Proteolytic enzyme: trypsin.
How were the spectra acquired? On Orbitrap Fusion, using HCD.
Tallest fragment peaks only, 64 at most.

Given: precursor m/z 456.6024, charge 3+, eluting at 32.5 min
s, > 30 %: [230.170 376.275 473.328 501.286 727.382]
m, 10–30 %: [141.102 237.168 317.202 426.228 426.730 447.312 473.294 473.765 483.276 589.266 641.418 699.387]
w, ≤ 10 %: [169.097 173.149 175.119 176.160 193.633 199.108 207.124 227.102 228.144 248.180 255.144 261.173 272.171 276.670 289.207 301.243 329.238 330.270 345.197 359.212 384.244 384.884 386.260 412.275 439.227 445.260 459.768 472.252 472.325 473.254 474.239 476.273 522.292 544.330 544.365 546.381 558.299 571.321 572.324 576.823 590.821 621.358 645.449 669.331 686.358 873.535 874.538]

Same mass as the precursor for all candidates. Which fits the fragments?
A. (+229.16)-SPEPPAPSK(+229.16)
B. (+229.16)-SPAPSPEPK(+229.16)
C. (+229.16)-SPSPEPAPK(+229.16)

C fits best. Matched fragment ions of the b and y series: 2 for A, 4 for B and 8 for C.

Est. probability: 0.99
Fragment ions: 141.102 -> internal-PA-CO; 169.097 -> internal-PA; 199.108 -> internal-PE-CO; 227.102 -> internal-PE; 230.170 -> whole tag; 237.168 -> y2 2+; 289.207 -> a1; 317.202 -> b1; 376.275 -> y1; 386.260 -> a2; 473.294 -> a3; 473.328 -> y2; 483.276 -> b3-H2O; 501.286 -> b3; 544.365 -> y3; 641.418 -> y4; 699.387 -> a5; 727.382 -> b5